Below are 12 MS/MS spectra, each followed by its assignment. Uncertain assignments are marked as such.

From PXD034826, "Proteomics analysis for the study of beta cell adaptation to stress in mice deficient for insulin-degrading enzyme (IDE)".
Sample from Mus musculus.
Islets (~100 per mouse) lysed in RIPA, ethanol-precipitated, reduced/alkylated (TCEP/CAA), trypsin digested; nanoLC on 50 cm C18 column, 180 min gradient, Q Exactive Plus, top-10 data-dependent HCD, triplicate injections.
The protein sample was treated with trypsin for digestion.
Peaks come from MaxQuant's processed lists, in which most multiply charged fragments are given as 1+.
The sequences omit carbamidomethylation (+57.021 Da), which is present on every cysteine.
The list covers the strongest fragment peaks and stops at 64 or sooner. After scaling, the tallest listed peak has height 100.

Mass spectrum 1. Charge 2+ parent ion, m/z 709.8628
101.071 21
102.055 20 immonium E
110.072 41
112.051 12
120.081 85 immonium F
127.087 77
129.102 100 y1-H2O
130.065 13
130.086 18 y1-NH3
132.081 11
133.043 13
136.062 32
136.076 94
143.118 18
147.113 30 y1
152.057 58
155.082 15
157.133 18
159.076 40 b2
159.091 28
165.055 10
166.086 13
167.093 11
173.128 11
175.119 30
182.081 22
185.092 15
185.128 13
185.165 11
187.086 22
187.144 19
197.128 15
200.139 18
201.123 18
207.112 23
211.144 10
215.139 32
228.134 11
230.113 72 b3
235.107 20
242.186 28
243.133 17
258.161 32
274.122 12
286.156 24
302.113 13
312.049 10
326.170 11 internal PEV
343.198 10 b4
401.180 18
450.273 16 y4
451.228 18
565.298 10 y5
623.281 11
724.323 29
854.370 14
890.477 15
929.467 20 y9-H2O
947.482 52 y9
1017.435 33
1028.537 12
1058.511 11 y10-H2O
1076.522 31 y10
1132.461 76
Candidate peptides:
1) TGALEGPEVDGFVK (high)
Theoretical neutral mass: 1417.7089 Da
Cleavages seen: 7 of 13
Precursor neutral mass: 1417.711 Da

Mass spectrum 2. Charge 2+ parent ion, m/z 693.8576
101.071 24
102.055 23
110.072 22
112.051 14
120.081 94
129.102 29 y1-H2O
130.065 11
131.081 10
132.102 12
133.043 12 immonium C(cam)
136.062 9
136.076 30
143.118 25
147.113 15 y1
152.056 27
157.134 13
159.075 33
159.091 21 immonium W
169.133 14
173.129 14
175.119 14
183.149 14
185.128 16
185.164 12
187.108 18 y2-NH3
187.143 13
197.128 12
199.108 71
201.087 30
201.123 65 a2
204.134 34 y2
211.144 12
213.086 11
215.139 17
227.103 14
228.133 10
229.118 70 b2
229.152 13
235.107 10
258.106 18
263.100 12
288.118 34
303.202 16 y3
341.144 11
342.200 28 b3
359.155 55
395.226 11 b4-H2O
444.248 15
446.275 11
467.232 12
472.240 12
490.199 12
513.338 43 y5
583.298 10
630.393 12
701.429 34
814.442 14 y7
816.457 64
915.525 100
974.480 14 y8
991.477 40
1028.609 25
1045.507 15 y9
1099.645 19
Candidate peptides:
1) DLLACWDPIVGK (high)
Theoretical neutral mass: 1385.7013 Da
Cleavages seen: 8 of 11
Precursor neutral mass: 1385.701 Da

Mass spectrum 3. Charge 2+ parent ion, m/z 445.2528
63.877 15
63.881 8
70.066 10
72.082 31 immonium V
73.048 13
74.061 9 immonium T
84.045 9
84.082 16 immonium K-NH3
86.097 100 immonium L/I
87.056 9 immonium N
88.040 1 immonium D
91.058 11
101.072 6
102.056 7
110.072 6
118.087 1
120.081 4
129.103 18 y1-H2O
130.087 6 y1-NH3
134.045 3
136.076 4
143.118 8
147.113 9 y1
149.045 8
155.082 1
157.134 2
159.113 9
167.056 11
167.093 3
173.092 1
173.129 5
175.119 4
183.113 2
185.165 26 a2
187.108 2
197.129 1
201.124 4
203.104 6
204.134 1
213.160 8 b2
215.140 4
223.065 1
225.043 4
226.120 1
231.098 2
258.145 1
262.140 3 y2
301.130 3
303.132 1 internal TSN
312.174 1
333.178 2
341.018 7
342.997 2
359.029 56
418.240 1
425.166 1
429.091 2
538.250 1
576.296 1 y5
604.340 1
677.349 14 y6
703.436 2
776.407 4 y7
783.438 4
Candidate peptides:
1) IVTSNLDK (fairly high)
Theoretical neutral mass: 888.4916 Da
Cleavages seen: 5 of 7
Precursor neutral mass: 888.491 Da

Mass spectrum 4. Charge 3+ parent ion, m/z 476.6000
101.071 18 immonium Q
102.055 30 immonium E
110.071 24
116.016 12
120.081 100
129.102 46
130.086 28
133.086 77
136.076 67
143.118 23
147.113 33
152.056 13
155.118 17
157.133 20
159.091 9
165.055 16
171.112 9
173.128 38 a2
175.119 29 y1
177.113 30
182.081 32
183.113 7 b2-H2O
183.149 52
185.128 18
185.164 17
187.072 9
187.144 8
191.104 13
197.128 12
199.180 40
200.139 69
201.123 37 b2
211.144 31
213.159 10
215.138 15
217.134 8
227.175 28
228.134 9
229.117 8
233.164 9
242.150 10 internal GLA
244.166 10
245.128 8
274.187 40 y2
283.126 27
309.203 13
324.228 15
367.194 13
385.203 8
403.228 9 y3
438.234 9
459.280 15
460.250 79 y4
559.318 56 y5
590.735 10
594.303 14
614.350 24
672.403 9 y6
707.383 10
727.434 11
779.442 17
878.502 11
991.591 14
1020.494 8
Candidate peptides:
1) SLQGLAGEIVGEVR (high)
Theoretical neutral mass: 1426.7780 Da
Cleavages seen: 7 of 13
Precursor neutral mass: 1426.778 Da

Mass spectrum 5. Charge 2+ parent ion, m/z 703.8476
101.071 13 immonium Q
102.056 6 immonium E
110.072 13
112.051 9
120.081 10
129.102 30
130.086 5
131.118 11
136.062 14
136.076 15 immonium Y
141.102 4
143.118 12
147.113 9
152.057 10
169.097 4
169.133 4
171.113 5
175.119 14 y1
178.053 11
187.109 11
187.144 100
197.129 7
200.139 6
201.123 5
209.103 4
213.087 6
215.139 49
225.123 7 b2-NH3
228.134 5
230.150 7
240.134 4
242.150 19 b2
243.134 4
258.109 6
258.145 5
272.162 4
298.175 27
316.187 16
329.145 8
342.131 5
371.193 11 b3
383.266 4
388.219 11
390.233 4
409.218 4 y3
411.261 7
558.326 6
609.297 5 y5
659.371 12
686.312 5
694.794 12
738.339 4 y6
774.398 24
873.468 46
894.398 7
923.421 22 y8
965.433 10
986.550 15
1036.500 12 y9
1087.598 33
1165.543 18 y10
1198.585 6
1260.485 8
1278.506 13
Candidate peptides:
1) LQELGQEAEAYR (high)
Theoretical neutral mass: 1405.6838 Da
Cleavages seen: 7 of 11
Precursor neutral mass: 1405.681 Da

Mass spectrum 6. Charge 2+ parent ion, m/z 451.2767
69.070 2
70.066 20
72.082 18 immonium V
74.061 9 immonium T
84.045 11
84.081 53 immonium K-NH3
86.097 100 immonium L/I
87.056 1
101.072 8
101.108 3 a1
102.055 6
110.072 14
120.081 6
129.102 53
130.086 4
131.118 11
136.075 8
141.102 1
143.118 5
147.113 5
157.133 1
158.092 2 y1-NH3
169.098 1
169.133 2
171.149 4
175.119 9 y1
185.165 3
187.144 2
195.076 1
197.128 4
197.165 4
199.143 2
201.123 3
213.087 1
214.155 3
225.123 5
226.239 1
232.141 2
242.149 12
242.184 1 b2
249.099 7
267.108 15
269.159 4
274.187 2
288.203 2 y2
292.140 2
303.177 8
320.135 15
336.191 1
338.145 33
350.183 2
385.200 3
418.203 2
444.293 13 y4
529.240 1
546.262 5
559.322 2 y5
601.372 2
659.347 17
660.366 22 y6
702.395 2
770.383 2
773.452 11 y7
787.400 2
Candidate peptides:
1) KLTDVGIR (high)
Theoretical neutral mass: 900.5393 Da
Cleavages seen: 6 of 7
Precursor neutral mass: 900.539 Da

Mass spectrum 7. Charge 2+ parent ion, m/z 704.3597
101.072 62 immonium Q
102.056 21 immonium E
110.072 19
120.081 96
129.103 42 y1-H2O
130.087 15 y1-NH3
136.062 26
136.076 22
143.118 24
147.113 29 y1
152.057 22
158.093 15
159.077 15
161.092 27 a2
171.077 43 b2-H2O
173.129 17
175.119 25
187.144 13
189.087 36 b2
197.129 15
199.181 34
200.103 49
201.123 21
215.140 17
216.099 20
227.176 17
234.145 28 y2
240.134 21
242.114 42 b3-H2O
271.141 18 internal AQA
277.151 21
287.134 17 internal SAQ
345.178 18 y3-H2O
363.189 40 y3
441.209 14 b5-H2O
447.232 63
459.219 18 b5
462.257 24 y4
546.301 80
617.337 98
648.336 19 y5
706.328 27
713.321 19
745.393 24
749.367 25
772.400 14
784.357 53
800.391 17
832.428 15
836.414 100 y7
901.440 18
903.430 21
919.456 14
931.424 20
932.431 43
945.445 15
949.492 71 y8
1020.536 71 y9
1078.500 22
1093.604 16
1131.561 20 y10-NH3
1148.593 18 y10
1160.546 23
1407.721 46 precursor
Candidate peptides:
1) TSAQAISTWVESK (high)
Theoretical neutral mass: 1406.7042 Da
Cleavages seen: 10 of 12
Precursor neutral mass: 1406.705 Da

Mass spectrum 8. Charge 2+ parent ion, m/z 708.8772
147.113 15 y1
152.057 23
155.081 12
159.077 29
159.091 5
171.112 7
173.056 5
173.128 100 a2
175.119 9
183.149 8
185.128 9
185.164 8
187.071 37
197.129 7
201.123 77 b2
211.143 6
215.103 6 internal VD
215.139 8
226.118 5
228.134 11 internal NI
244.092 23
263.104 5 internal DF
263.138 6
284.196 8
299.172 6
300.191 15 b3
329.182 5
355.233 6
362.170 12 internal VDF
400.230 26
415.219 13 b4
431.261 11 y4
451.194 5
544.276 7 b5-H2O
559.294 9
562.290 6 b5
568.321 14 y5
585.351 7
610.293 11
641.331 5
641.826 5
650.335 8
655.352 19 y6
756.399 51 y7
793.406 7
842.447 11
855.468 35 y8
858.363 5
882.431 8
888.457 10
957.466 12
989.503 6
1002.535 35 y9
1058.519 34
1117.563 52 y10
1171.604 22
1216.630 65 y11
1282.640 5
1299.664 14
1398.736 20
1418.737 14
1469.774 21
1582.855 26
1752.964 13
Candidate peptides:
1) SIVDFVTSHGNIK (high)
Theoretical neutral mass: 1415.7409 Da
Cleavages seen: 9 of 12
Precursor neutral mass: 1415.740 Da

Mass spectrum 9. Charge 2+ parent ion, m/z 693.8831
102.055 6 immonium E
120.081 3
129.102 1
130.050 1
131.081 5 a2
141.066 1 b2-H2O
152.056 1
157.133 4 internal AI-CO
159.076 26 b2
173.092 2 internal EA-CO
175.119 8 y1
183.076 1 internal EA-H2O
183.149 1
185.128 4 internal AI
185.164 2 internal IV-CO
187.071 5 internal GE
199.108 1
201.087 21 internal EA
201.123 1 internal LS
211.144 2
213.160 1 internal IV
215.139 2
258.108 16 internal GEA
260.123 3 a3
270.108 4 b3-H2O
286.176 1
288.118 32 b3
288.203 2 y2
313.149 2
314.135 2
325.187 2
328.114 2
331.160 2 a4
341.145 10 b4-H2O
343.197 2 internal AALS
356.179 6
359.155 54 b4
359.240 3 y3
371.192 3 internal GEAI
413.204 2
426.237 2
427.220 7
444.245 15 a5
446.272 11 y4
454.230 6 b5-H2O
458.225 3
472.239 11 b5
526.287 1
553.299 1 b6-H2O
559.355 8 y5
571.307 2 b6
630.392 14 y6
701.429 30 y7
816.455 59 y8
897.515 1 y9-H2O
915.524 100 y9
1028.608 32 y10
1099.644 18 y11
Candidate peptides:
1) TGEAIVDAALSALR (high)
Theoretical neutral mass: 1385.7514 Da
Cleavages seen: 12 of 13
Precursor neutral mass: 1385.752 Da

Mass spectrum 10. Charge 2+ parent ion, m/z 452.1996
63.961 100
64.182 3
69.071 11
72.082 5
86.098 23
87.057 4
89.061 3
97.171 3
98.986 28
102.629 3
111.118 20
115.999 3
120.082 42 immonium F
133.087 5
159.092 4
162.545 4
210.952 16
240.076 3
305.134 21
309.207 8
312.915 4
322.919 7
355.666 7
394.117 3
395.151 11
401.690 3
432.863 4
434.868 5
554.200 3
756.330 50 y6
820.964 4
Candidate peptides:
1) FDTFDMK (low)
Precursor neutral mass: 902.385 Da

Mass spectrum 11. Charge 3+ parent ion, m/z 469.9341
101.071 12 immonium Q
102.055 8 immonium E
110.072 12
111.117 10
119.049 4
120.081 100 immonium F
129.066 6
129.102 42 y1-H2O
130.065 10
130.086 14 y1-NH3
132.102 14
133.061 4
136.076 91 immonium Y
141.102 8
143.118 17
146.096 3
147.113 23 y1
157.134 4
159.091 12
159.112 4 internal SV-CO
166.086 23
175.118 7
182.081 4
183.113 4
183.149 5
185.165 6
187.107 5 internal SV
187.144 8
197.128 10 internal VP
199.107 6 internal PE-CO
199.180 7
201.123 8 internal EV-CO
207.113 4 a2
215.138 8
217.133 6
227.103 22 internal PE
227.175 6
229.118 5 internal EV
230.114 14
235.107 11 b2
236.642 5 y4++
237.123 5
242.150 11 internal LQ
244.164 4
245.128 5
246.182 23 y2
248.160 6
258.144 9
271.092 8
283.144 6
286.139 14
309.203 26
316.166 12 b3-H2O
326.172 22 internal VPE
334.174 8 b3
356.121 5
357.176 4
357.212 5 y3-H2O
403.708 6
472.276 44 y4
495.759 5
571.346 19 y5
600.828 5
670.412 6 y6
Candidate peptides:
1) FSVLQYVVPEVK (high)
Theoretical neutral mass: 1406.7810 Da
Cleavages seen: 7 of 11
Precursor neutral mass: 1406.780 Da

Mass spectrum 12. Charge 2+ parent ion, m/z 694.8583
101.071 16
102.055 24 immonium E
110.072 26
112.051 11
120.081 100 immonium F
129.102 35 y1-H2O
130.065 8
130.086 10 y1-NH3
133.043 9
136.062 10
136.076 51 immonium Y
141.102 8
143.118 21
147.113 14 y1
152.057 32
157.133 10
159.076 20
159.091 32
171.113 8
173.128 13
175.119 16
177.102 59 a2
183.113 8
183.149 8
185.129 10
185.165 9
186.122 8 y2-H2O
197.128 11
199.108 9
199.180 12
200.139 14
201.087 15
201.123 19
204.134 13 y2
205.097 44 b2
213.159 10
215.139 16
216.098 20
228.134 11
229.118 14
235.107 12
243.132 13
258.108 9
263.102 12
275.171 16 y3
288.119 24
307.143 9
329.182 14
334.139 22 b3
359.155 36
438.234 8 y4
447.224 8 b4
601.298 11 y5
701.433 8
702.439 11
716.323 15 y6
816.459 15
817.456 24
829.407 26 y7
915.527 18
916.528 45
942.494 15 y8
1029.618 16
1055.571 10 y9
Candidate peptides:
1) GFELLLDYYAGK (high)
Theoretical neutral mass: 1387.7024 Da
Cleavages seen: 10 of 11
Precursor neutral mass: 1387.702 Da